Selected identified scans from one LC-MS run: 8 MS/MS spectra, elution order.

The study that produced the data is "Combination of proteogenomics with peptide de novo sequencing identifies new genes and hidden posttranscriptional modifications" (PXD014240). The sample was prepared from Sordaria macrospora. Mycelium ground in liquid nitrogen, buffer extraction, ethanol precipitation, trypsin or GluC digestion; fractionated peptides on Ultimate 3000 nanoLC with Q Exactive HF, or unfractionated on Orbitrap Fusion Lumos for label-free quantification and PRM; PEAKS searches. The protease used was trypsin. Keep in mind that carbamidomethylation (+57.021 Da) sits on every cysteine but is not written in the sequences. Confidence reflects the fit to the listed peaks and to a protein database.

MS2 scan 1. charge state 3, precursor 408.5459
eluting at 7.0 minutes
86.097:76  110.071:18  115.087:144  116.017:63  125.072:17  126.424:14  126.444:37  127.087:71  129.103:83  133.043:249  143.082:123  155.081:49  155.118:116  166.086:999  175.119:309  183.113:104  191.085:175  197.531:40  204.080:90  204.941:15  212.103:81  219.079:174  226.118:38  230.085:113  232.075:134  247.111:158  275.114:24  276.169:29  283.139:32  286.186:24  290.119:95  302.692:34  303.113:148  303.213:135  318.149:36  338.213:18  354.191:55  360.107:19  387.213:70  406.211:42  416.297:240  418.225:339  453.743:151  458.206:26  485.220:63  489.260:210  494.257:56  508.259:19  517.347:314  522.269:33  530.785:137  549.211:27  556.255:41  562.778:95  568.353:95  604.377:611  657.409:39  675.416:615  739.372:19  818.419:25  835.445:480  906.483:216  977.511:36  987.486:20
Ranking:
* VM(+15.99)AACASTLKR (0.99)
Modifications: oxidation on M2
Identified fragments:
86.097:76[Imm-L/I]  110.071:18[none]  115.087:144[int. AA-CO]  116.017:63[none]  125.072:17[none]  126.424:14[none]  126.444:37[none]  127.087:71[none]  129.103:83[none]  133.043:249[Imm-C(cam)]  143.082:123[int. AA]  155.081:49[none]  155.118:116[none]  166.086:999[none]  175.119:309[y1]  183.113:104[b2-CH4SO]  191.085:175[int. M(+15.99)A-CO]  197.531:40[none]  204.080:90[int. AC-CO]  204.941:15[none]  212.103:81[none]  219.079:174[int. M(+15.99)A]  226.118:38[none]  230.085:113[none]  232.075:134[int. AC]  247.111:158[b2]  275.114:24[none]  276.169:29[none]  283.139:32[none]  286.186:24[y2-NH3]  290.119:95[int. M(+15.99)AA]  302.692:34[y5 2+]  303.113:148[int. AAC]  303.213:135[y2]  318.149:36[b3]  338.213:18[y6 2+]  354.191:55[none]  360.107:19[none]  387.213:70[precursor-CH4SO 3+]  406.211:42[none]  416.297:240[y3]  418.225:339[y7 2+]  453.743:151[y8 2+]  458.206:26[none]  485.220:63[b5-CH4SO]  489.260:210[y9 2+]  494.257:56[none]  508.259:19[none]  517.347:314[y4]  522.269:33[none]  530.785:137[y10-CH4SO 2+]  549.211:27[b5]  556.255:41[b6-CH4SO]  562.778:95[y10 2+]  568.353:95[none]  604.377:611[y5]  657.409:39[y6-H2O]  675.416:615[y6]  739.372:19[none]  818.419:25[y7-NH3]  835.445:480[y7]  906.483:216[y8]  977.511:36[y9]  987.486:20[none]

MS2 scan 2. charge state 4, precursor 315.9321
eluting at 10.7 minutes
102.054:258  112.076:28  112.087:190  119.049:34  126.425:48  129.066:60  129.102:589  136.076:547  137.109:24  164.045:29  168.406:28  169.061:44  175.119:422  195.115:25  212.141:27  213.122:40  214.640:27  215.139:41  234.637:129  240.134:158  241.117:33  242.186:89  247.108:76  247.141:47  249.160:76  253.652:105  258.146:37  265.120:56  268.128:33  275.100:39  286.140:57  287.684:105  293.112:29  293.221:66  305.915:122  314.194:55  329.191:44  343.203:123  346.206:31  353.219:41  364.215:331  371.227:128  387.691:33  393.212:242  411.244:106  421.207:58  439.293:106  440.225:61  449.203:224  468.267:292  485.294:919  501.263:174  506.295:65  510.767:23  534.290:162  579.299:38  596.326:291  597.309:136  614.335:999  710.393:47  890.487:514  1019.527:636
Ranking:
* LKEYLEGPRR (0.99)
Modifications: none
Identified fragments:
102.054:258[Imm-E]  112.076:28[none]  112.087:190[Imm-R-NH3]  119.049:34[none]  126.425:48[none]  129.066:60[none]  129.102:589[none]  136.076:547[Imm-Y]  137.109:24[none]  164.045:29[none]  168.406:28[none]  169.061:44[none]  175.119:422[y1]  195.115:25[none]  212.141:27[none]  213.122:40[none]  214.640:27[y3 2+]  215.139:41[none]  234.637:129[y4-NH3 2+]  240.134:158[int. KE-H2O]  241.117:33[none]  242.186:89[b2]  247.108:76[none]  247.141:47[none]  249.160:76[none]  253.652:105[none]  258.146:37[int. KE]  265.120:56[int. EY-CO]  268.128:33[none]  275.100:39[int. EY-H2O]  286.140:57[none]  287.684:105[none]  293.112:29[int. EY]  293.221:66[none]  305.915:122[none]  314.194:55[y2-NH3]  329.191:44[none]  343.203:123[none]  346.206:31[none]  353.219:41[b3-H2O]  364.215:331[y6 2+]  371.227:128[b3]  387.691:33[none]  393.212:242[none]  411.244:106[y3-NH3]  421.207:58[int. KEY]  439.293:106[none]  440.225:61[int. EGPR]  449.203:224[none]  468.267:292[y4-NH3]  485.294:919[y4]  501.263:174[y8-H2O 2+]  506.295:65[a4]  510.767:23[none]  534.290:162[b4]  579.299:38[none]  596.326:291[y5-H2O]  597.309:136[y5-NH3]  614.335:999[y5]  710.393:47[y6-NH3]  890.487:514[y7]  1019.527:636[y8]

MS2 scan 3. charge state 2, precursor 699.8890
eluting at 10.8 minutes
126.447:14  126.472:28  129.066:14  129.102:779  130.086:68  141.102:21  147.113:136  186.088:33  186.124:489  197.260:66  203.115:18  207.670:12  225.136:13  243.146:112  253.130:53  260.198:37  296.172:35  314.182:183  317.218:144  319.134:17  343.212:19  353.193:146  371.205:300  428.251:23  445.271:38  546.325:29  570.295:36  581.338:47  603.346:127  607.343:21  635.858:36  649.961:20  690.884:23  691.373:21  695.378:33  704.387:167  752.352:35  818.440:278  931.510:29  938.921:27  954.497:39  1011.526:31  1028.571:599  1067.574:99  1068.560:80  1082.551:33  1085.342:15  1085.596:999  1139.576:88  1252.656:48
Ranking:
* AGGKGPLNTGTQGIK (0.99)
Modifications: none
Identified fragments:
126.447:14[none]  126.472:28[none]  129.066:14[b2]  129.102:779[y1-H2O]  130.086:68[y1-NH3]  141.102:21[none]  147.113:136[y1]  186.088:33[b3]  186.124:489[int. GK]  197.260:66[none]  203.115:18[none]  207.670:12[none]  225.136:13[none]  243.146:112[int. GGK]  253.130:53[none]  260.198:37[y2]  296.172:35[b4-H2O]  314.182:183[b4]  317.218:144[y3]  319.134:17[none]  343.212:19[none]  353.193:146[b5-H2O]  371.205:300[b5]  428.251:23[y4-NH3]  445.271:38[y4]  546.325:29[y5]  570.295:36[b13 2+]  581.338:47[b7]  603.346:127[y6]  607.343:21[y12 2+]  635.858:36[y13 2+]  649.961:20[none]  690.884:23[precursor-H2O 2+]  691.373:21[precursor-NH3 2+]  695.378:33[b8]  704.387:167[y7]  752.352:35[none]  818.440:278[y8]  931.510:29[y9]  938.921:27[none]  954.497:39[b11]  1011.526:31[none]  1028.571:599[y10]  1067.574:99[y11-H2O]  1068.560:80[y11-NH3]  1082.551:33[b12]  1085.342:15[none]  1085.596:999[y11]  1139.576:88[b13]  1252.656:48[b14]

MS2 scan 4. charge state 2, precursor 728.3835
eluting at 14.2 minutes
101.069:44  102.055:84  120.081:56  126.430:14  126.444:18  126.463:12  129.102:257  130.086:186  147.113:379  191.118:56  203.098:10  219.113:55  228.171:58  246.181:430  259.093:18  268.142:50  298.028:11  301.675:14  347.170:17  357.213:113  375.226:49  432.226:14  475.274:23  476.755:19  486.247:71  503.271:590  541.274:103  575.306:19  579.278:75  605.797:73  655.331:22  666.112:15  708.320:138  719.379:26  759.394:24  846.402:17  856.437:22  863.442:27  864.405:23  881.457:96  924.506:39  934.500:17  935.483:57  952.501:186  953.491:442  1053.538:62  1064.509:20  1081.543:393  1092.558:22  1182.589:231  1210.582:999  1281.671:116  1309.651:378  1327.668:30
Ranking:
* FAQRPPPSAEEVK (0.99)
Modifications: none
Identified fragments:
101.069:44[none]  102.055:84[Imm-E]  120.081:56[Imm-F]  126.430:14[none]  126.444:18[none]  126.463:12[none]  129.102:257[y1-H2O]  130.086:186[y1-NH3]  147.113:379[y1]  191.118:56[a2]  203.098:10[none]  219.113:55[b2]  228.171:58[y2-H2O]  246.181:430[y2]  259.093:18[int. EE]  268.142:50[none]  298.028:11[none]  301.675:14[none]  347.170:17[b3]  357.213:113[y3-H2O]  375.226:49[y3]  432.226:14[b8-H2O 2+]  475.274:23[none]  476.755:19[b9 2+]  486.247:71[b4-NH3]  503.271:590[b4]  541.274:103[b10 2+]  575.306:19[y5]  579.278:75[int. PPPSAE]  605.797:73[b11 2+]  655.331:22[b12 2+]  666.112:15[none]  708.320:138[none]  719.379:26[precursor-H2O 2+]  759.394:24[y7]  846.402:17[none]  856.437:22[y8]  863.442:27[b8-H2O]  864.405:23[none]  881.457:96[b8]  924.506:39[a9]  934.500:17[b9-H2O]  935.483:57[b9-NH3]  952.501:186[b9]  953.491:442[y9]  1053.538:62[none]  1064.509:20[b10-NH3]  1081.543:393[b10]  1092.558:22[y10-NH3]  1182.589:231[a11]  1210.582:999[b11]  1281.671:116[none]  1309.651:378[b12]  1327.668:30[none]

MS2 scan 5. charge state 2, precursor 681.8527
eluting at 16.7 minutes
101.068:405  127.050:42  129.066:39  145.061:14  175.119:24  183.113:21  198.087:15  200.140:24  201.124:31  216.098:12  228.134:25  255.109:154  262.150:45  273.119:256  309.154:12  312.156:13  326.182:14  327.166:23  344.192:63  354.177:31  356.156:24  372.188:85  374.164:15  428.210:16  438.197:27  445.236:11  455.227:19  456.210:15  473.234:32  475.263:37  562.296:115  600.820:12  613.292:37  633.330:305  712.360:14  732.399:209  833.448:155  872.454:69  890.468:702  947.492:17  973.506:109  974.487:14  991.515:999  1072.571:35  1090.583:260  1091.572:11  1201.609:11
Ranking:
* GSQVTGTVASNVSR (0.99)
Modifications: none
Identified fragments:
101.068:405[none]  127.050:42[b2-H2O]  129.066:39[none]  145.061:14[b2]  175.119:24[y1]  183.113:21[int. VT-H2O]  198.087:15[int. SQ-H2O]  200.140:24[int. QV-CO]  201.124:31[int. VT]  216.098:12[int. SQ]  228.134:25[int. QV]  255.109:154[b3-H2O]  262.150:45[y2]  273.119:256[b3]  309.154:12[none]  312.156:13[none]  326.182:14[none]  327.166:23[none]  344.192:63[y3-NH3]  354.177:31[b4-H2O]  356.156:24[none]  372.188:85[b4]  374.164:15[none]  428.210:16[none]  438.197:27[none]  445.236:11[none]  455.227:19[b5-H2O]  456.210:15[b5-NH3]  473.234:32[b5]  475.263:37[y4]  562.296:115[y5]  600.820:12[y12-H2O 2+]  613.292:37[b7-H2O]  633.330:305[y6]  712.360:14[b8-H2O]  732.399:209[y7]  833.448:155[y8]  872.454:69[y9-H2O]  890.468:702[y9]  947.492:17[none]  973.506:109[y10-H2O]  974.487:14[y10-NH3]  991.515:999[y10]  1072.571:35[y11-H2O]  1090.583:260[y11]  1091.572:11[none]  1201.609:11[y12-NH3]

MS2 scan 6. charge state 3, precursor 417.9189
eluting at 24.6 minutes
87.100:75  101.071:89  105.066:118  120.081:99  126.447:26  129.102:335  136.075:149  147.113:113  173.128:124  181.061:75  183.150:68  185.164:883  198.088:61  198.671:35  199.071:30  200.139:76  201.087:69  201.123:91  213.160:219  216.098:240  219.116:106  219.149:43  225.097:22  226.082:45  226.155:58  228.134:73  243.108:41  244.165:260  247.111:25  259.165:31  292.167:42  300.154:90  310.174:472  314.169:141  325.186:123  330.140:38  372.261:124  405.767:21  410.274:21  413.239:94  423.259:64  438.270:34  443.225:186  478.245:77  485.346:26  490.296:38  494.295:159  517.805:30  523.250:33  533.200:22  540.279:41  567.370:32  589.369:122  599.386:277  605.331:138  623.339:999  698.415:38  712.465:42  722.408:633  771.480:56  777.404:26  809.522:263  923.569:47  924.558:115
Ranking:
* ISQNPLNIKPK (0.99)
Modifications: none
Identified fragments:
87.100:75[none]  101.071:89[Imm-Q]  105.066:118[none]  120.081:99[none]  126.447:26[none]  129.102:335[y1-H2O]  136.075:149[none]  147.113:113[y1]  173.128:124[a2]  181.061:75[none]  183.150:68[none]  185.164:883[none]  198.088:61[none]  198.671:35[none]  199.071:30[none]  200.139:76[none]  201.087:69[none]  201.123:91[b2]  213.160:219[none]  216.098:240[none]  219.116:106[none]  219.149:43[none]  225.097:22[none]  226.082:45[none]  226.155:58[y2-H2O]  228.134:73[none]  243.108:41[none]  244.165:260[y2]  247.111:25[none]  259.165:31[none]  292.167:42[none]  300.154:90[none]  310.174:472[none]  314.169:141[none]  325.186:123[none]  330.140:38[none]  372.261:124[y3]  405.767:21[none]  410.274:21[none]  413.239:94[none]  423.259:64[none]  438.270:34[none]  443.225:186[b4]  478.245:77[none]  485.346:26[y4]  490.296:38[none]  494.295:159[none]  517.805:30[y9-NH3 2+]  523.250:33[b5-NH3]  533.200:22[none]  540.279:41[b5]  567.370:32[none]  589.369:122[none]  599.386:277[y5]  605.331:138[none]  623.339:999[none]  698.415:38[none]  712.465:42[y6]  722.408:633[none]  771.480:56[none]  777.404:26[none]  809.522:263[y7]  923.569:47[y8]  924.558:115[none]
Likely co-fragmented peptide: IVEAIYK, 2+, precursor 418.25. Ions: b2 213.160, y2 310.174, b4 413.239, y3 423.259, y4 494.295, y5 623.339, y6 722.408

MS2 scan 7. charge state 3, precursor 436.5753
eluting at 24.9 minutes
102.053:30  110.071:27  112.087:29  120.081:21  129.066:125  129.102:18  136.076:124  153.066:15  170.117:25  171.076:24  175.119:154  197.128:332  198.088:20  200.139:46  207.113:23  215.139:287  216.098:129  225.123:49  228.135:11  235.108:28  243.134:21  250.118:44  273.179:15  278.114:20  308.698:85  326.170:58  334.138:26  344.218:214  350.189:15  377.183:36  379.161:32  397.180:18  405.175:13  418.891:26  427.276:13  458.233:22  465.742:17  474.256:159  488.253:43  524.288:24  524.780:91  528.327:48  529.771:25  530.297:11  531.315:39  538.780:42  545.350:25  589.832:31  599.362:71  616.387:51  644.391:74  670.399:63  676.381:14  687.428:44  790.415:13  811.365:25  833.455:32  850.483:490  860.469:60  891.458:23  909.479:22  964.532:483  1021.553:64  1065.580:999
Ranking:
* EITNYAATIRR (0.99)
Modifications: none
Identified fragments:
102.053:30[a1]  110.071:27[none]  112.087:29[Imm-R-NH3]  120.081:21[none]  129.066:125[none]  129.102:18[none]  136.076:124[Imm-Y]  153.066:15[none]  170.117:25[none]  171.076:24[none]  175.119:154[y1]  197.128:332[none]  198.088:20[int. TN-H2O]  200.139:46[none]  207.113:23[int. YA-CO]  215.139:287[a2]  216.098:129[int. TN]  225.123:49[b2-H2O]  228.135:11[none]  235.108:28[int. YA]  243.134:21[b2]  250.118:44[int. NY-CO]  273.179:15[y4 2+]  278.114:20[int. NY]  308.698:85[y5 2+]  326.170:58[b3-H2O]  334.138:26[none]  344.218:214[y6 2+]  350.189:15[none]  377.183:36[none]  379.161:32[int. TNY]  397.180:18[none]  405.175:13[none]  418.891:26[none]  427.276:13[y3-NH3]  458.233:22[b4]  465.742:17[none]  474.256:159[y8-NH3 2+]  488.253:43[none]  524.288:24[y9-H2O 2+]  524.780:91[y9-NH3 2+]  528.327:48[y4-NH3]  529.771:25[none]  530.297:11[none]  531.315:39[none]  538.780:42[none]  545.350:25[y4]  589.832:31[y10 2+]  599.362:71[y5-NH3]  616.387:51[y5]  644.391:74[none]  670.399:63[y6-NH3]  676.381:14[none]  687.428:44[y6]  790.415:13[none]  811.365:25[none]  833.455:32[y7-NH3]  850.483:490[y7]  860.469:60[none]  891.458:23[none]  909.479:22[none]  964.532:483[y8]  1021.553:64[none]  1065.580:999[y9]

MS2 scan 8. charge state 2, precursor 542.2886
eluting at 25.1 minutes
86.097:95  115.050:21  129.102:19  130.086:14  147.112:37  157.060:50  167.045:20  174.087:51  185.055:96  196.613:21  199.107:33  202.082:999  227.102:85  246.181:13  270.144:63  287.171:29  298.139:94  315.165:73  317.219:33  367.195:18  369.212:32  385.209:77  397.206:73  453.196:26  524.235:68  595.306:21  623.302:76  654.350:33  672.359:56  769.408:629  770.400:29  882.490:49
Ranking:
* SNLPEPEAVK (0.99)
Modifications: none
Identified fragments:
86.097:95[Imm-L/I]  115.050:21[none]  129.102:19[y1-H2O]  130.086:14[y1-NH3]  147.112:37[y1]  157.060:50[none]  167.045:20[none]  174.087:51[a2]  185.055:96[b2-NH3]  196.613:21[none]  199.107:33[int. PE-CO]  202.082:999[b2]  227.102:85[int. PE]  246.181:13[y2]  270.144:63[none]  287.171:29[a3]  298.139:94[b3-NH3]  315.165:73[b3]  317.219:33[y3]  367.195:18[none]  369.212:32[none]  385.209:77[y7 2+]  397.206:73[int. PEAV]  453.196:26[int. PEPE]  524.235:68[b5-NH3]  595.306:21[none]  623.302:76[int. PEPEAV]  654.350:33[y6-H2O]  672.359:56[y6]  769.408:629[y7]  770.400:29[none]  882.490:49[y8]